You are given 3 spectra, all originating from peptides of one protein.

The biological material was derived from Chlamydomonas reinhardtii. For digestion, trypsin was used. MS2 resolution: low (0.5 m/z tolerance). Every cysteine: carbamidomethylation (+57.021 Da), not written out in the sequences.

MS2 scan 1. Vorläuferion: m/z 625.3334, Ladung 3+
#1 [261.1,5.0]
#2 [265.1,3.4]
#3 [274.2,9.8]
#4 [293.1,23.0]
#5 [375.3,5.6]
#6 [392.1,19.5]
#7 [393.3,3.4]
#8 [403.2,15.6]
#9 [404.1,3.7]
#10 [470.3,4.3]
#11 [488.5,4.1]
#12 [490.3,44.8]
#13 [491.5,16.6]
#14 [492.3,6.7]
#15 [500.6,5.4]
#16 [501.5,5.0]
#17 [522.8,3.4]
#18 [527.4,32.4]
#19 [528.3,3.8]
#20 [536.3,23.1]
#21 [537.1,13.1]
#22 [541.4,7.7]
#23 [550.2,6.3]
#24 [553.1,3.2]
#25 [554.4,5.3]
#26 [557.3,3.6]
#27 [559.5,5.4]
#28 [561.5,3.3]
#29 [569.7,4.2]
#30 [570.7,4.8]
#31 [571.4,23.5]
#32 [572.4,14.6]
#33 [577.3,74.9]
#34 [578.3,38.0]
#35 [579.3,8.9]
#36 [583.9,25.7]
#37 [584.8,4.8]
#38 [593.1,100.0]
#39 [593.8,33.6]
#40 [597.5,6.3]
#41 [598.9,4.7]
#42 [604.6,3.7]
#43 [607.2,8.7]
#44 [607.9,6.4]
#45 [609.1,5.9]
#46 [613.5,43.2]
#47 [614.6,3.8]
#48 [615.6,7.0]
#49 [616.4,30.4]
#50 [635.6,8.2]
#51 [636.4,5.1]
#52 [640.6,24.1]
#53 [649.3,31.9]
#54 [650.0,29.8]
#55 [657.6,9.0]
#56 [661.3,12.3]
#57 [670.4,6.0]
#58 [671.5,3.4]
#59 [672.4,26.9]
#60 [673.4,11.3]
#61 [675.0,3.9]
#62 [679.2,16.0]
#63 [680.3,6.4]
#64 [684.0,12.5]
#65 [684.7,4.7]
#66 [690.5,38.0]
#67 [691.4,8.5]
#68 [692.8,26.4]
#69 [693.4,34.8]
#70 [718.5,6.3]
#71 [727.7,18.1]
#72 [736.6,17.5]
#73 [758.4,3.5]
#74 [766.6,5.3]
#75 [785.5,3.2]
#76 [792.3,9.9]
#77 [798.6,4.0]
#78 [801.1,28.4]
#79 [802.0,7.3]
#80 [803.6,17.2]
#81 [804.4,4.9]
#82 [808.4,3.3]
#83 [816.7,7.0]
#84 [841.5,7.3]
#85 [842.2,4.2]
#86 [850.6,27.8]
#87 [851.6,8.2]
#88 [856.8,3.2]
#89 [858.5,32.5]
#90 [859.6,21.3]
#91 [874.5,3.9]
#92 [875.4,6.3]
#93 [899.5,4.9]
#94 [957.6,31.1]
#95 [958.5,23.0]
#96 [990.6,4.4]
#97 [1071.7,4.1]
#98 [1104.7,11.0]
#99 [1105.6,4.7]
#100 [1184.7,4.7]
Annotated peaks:
274.2 y2
403.2 y3
404.1 y3 iso1
488.5 y9^2
490.3 y4
527.4 b11-H2O^2
536.3 b11^2
577.3 y5
578.3 y5 iso1
583.9 b12-H2O^2
593.1 b12^2
640.6 b13-H2O^2
649.3 b13^2
672.4 y6-H2O
673.4 y6-H2O iso1
684.0 b14-H2O^2
690.5 y6
691.4 y6 iso1
692.8 b14^2
727.7 b15-H2O^2
736.6 b15^2
785.5 y7-H2O
801.1 b16^2
803.6 y7
804.4 y7 iso1
850.6 b17^2
874.5 y8
899.5 b9
1071.7 b11
1184.7 b12
Match: LEEEKGAAATALLSSEVR, probability 99%

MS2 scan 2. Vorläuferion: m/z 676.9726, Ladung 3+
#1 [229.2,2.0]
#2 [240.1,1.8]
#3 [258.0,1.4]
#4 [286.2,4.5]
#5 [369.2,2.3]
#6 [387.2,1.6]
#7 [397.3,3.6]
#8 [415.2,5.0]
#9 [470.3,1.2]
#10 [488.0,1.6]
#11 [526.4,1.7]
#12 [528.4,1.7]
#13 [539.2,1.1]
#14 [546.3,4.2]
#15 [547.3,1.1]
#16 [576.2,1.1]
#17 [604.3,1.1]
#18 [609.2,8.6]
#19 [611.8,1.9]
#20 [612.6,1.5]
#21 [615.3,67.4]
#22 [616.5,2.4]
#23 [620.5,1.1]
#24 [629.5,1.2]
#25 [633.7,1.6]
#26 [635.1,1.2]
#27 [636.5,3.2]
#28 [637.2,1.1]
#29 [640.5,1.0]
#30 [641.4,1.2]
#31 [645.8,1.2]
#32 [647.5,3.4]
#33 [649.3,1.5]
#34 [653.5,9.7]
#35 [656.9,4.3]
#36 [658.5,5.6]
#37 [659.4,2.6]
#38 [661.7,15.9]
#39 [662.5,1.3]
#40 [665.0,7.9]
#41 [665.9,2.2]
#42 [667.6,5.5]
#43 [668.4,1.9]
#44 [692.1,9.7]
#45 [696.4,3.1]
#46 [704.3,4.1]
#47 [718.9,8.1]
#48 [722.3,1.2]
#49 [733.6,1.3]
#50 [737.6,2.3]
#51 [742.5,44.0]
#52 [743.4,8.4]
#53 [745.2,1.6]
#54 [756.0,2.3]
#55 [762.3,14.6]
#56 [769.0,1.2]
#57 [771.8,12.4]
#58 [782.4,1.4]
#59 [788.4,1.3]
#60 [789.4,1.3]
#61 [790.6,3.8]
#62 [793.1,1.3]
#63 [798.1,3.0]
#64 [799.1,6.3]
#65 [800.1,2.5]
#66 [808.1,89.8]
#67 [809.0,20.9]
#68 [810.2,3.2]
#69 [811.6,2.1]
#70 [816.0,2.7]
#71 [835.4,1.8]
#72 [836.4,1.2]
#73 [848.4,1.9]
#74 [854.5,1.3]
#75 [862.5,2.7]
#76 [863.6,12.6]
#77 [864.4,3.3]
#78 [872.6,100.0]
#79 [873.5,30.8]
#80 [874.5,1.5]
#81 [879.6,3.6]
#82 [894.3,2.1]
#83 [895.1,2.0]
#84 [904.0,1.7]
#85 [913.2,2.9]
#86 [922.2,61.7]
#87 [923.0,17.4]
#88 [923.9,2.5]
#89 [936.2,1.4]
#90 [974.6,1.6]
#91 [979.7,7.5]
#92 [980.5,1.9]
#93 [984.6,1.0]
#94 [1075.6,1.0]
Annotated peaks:
286.2 b3
415.2 b4
546.3 b5
547.3 b5 iso1
615.3 y15^3
653.5 y16^3
692.1 y11^2
696.4 y6
742.5 y12^2
808.1 y13^2
811.6 y7
863.6 y14-H2O^2
872.6 y14^2
922.2 y15^2
979.7 y16^2
Match: ADVEMTCFTYDGIEHIK, probability 99%

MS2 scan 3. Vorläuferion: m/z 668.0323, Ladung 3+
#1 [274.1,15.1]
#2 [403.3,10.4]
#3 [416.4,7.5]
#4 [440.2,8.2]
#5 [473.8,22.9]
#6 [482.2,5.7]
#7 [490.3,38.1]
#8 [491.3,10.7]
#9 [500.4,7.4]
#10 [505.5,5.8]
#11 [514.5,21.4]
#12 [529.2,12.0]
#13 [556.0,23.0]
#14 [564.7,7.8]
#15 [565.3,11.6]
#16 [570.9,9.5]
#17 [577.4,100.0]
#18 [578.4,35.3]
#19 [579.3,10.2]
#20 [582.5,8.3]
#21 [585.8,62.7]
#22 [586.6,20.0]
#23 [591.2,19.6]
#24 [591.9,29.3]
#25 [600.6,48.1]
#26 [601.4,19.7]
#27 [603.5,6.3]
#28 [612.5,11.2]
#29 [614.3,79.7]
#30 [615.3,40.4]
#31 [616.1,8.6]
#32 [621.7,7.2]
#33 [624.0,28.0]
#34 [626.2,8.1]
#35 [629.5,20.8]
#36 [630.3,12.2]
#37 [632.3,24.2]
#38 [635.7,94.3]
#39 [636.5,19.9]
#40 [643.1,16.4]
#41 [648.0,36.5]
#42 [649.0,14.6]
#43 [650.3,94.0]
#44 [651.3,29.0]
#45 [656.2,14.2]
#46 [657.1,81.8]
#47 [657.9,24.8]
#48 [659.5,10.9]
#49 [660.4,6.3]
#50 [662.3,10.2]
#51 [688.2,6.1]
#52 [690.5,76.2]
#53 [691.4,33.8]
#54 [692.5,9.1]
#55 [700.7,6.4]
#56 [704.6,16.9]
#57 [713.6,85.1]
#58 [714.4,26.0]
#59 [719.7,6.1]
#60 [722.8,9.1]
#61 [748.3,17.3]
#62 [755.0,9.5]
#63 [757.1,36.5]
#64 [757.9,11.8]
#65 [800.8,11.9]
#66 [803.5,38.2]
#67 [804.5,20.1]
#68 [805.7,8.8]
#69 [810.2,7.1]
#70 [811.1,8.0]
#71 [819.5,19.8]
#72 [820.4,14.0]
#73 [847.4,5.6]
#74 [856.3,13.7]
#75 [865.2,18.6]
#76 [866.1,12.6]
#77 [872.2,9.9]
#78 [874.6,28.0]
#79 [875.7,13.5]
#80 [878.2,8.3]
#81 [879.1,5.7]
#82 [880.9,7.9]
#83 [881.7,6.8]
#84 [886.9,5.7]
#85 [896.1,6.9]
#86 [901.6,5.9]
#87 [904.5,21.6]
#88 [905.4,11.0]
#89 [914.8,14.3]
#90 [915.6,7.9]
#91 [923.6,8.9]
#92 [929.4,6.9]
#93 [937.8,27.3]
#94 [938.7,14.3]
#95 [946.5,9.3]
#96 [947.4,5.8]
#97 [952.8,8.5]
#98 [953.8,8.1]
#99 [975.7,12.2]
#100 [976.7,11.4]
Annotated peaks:
403.3 y3
490.3 y4
491.3 y4 iso1
500.4 b4
514.5 b10^2
577.4 y5
578.4 y5 iso1
600.6 b12^2
648.0 b13-H2O^2
657.1 b13^2
690.5 y6
691.4 y6 iso1
713.6 b14^2
757.1 b15^2
803.5 y7
804.5 y7 iso1
865.2 b17^2
874.6 y8
875.7 y8 iso1
914.8 b18^2
937.8 y18^2
975.7 y9
Match: KLEEEKGAAATALLSSEVR, probability 99%

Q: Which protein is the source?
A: S1 motif domain-containing protein (CHLRE_12g490000v5, A0A2K3D261).

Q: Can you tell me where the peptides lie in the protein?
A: KLEEEKGAAATALLSSEVR (160-178), LEEEKGAAATALLSSEVR (161-178), ADVEMTCFTYDGIEHIK (198-214).

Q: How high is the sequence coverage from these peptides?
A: 36/333 residues (11%).